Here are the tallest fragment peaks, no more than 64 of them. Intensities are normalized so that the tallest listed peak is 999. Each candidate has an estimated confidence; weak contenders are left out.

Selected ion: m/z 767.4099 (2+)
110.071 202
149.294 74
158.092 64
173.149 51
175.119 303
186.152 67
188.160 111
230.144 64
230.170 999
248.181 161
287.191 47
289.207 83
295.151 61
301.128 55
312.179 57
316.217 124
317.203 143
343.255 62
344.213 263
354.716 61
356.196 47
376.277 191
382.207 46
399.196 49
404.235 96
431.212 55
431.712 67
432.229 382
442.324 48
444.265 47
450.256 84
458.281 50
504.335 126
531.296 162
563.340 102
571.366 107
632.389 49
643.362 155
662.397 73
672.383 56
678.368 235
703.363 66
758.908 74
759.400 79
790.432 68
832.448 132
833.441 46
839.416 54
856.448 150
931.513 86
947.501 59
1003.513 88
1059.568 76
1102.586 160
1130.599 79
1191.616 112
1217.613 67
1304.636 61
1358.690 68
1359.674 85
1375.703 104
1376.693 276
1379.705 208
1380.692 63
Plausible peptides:
  [TMT6plex]-SDVFPGVQYHR (fairly confident, 90%)
PTMs: a TMT 6/10/11-plex tag on the N-terminus
Calculated mass: 1532.7939 Da
Precursor error: +7.4 ppm
Share of listed intensity explained: 51%
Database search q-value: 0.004
Neutral mass: 1532.805 Da
Termini: one end was not made by the enzyme
Peak annotations: Imm-H 110.071, y1-NH3 158.092, y1 175.119, cleaved tag 230.170, a1 289.207, y2-NH3 295.151, y2 312.179, b1 317.203, int PGVQ 382.207, a2 404.235, b2 432.229, b3 531.296, b4 678.368, y6 759.400, b6 832.448, y7-NH3 839.416, y7 856.448, b7 931.513, y8 1003.513, b8 1059.568, y9 1102.586, y10 1217.613, b10 1359.674

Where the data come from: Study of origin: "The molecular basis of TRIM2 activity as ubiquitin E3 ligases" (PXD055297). The study's record names Homo sapiens and Mus musculus. Experimental condition: method: TMT isobaric labelling, high pH reversed-phase fractionation, nanoLC-MS/MS DDA; fraction: fraction 11. Digest: trypsin. Fragmentation used: HCD.